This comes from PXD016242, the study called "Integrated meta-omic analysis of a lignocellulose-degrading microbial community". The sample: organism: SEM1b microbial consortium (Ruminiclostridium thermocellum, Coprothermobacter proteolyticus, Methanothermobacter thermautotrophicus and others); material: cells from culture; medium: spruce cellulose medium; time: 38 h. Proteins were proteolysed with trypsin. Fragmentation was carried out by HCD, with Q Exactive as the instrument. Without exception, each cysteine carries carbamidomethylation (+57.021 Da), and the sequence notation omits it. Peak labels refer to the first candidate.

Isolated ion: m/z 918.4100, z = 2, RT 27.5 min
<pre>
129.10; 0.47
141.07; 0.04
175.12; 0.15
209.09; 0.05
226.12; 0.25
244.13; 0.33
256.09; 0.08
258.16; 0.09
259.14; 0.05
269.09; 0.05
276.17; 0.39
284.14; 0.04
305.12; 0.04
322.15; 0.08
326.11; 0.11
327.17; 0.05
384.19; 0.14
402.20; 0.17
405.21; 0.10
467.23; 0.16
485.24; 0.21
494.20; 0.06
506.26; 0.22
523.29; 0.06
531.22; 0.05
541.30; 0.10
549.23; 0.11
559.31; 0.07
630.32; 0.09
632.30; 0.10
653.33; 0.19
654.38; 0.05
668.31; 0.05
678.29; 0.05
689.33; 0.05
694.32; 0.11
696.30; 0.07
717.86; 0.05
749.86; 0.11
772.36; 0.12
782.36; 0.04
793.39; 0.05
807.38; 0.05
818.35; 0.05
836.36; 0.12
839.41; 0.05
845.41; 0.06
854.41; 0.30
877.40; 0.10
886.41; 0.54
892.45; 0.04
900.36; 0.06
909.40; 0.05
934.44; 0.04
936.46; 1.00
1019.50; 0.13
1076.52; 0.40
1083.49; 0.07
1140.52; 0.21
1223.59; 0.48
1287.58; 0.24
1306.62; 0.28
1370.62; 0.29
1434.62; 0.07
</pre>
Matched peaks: 141.07 [b2-H2O], 175.12 [y1], 256.09 [b3-H2O], 258.16 [y2-H2O], 259.14 [y2-NH3], 276.17 [y2], 384.19 [b4-H2O], 402.20 [b4], 405.21 [y3], 485.24 [b5-CH4SO], 506.26 [y4], 531.22 [b5-H2O], 549.23 [b5], 632.30 [b6-CH4SO], 653.33 [y5], 668.31 [a6], 678.29 [b6-H2O], 689.33 [b7-CH4SO], 696.30 [b6], 836.36 [b8-CH4SO], 839.41 [y6], 886.41 [precursor-CH4SO(2+)], 900.36 [b8], 909.40 [precursor-H2O(2+)], 936.46 [y7], 1019.50 [y8-CH4SO], 1076.52 [y9-CH4SO], 1083.49 [y8], 1140.52 [y9], 1223.59 [y10-CH4SO], 1287.58 [y10], 1370.62 [y11-CH4SO], 1434.62 [y11]
Peptide call: GTDKM(+15.99)FGM(+15.99)PWFTETR
Estimated probability: 99%
Also possible: none close
Mods: oxidation on M5 and oxidation on M8; Monoisotopic mass: 1834.8018 Da; Precursor error: +2.0 ppm; Intensity explained: 64%; Bonds covered: 11 of 14; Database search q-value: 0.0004; Source protein: Extracellular solute-binding protein family 1 (Cthe_1020, A3DE73); Taxon: Acetivibrio thermocellus